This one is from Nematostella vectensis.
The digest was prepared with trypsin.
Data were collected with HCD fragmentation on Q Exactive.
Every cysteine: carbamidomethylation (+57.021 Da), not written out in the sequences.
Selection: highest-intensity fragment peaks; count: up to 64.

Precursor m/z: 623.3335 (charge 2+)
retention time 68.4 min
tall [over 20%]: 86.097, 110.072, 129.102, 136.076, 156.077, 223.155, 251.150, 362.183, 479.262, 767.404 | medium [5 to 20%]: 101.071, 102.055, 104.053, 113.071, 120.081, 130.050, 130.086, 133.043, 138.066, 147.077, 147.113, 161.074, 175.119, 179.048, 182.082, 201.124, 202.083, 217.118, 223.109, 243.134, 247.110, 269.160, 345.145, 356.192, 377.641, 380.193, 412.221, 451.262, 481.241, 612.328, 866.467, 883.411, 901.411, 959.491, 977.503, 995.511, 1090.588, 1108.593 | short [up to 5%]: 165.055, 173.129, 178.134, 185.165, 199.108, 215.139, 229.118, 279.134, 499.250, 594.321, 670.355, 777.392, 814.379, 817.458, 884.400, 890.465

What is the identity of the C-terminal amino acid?
Histidine [H].

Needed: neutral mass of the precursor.
Neutral mass = 2 × (m/z − 1.00728) = 1244.652 Da.

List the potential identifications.
1) HLEVPSGGISLH - near certain, 99%

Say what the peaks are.
156.077 is y1, 269.160 is y2, 356.192 is y3, 670.355 is y7, 767.404 is y8, 866.467 is y9, 995.511 is y10, 1108.593 is y11, 251.150 is b2, 380.193 is b3, 479.262 is b4, 777.392 is b8, 890.465 is b9, 977.503 is b10, 1090.588 is b11, 138.066 is y1-H2O, 451.262 is y4-H2O, 362.183 is b3-H2O, 959.491 is b10-H2O, 223.155 is a2, 173.129 is int IS-CO, 201.124 is int IS, 202.083 is int SGG, 215.139 is int LE-CO, 229.118 is int EV, 243.134 is int LE, 412.221 is int PSGGI, 499.250 is int PSGGIS, 86.097 is L/I immonium, 102.055 is E immonium, 110.072 is H immonium